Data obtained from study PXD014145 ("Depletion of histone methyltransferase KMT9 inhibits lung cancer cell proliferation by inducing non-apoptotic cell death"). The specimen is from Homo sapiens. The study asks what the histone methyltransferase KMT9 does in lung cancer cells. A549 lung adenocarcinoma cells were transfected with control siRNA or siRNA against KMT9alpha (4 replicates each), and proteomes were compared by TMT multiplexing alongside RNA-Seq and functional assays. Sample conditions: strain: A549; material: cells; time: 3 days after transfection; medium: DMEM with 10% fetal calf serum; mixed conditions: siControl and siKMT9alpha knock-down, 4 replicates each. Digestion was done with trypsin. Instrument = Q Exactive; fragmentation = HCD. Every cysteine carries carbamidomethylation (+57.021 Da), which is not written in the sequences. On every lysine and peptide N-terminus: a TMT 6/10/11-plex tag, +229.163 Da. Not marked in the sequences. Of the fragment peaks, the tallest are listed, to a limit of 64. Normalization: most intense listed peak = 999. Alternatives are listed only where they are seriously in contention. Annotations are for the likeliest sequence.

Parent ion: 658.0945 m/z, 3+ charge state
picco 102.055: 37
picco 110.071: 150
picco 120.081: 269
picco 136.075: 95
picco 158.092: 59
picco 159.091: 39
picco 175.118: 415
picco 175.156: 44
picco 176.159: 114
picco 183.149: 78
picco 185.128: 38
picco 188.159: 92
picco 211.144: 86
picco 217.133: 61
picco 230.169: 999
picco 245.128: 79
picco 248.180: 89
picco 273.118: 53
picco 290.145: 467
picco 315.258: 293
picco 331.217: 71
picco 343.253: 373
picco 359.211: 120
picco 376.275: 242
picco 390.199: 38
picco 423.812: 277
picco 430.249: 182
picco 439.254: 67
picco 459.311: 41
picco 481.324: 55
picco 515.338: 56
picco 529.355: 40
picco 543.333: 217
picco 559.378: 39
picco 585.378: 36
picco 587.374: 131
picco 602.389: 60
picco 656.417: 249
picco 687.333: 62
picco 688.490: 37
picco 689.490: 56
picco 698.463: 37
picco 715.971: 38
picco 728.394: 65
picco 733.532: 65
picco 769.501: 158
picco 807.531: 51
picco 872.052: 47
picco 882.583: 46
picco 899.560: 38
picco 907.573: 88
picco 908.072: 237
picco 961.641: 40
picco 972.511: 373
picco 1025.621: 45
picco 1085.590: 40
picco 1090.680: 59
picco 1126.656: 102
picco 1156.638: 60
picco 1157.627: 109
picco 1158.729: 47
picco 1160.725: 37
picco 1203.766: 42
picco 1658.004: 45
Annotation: y(1) +K (376.275), y(2) +K (733.532), y(3)(2+) +I (423.812), y(4) +D (961.641), y(4)(2+) (481.324), y(5) +E (1090.680), y(6) +L (1203.766), y(6)(2+) (602.389), y(10)(2+) (807.531), b(1) +E (359.211), b(2) +A (430.249), b(3) +L (543.333), b(4) +L (656.417), b(5) +L (769.501), b(6) +L (882.583), b(8) +ED (1126.656), a(1) (331.217), a(3) (515.338), imm. E (102.055), tag ion (230.169)
Peptide: EALLLLEDIKK
Confidence: 99%
Mods: only the fixed ones
Elemental formula: C83[13C]12H165N16[15N]3O24
Calculated monoisotopic mass: 1971.2588 Da
Mass error: +1.4 ppm
Explained intensity: 40%
Backbone bonds with an ion: 10 of 10
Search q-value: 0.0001
From protein: Mitochondrial ribonuclease P catalytic subunit (PRORP, O15091)
Species: Homo sapiens
Residues the ladder does not order: none
Likely co-fragmented peptide: LPFPIIDDR, charge 2, m/z 657.88; its peaks: y(1) (175.118), y(2) (290.145), b(3) (587.374), y(6) (728.394), y(8) (972.511), b(7) (1025.621)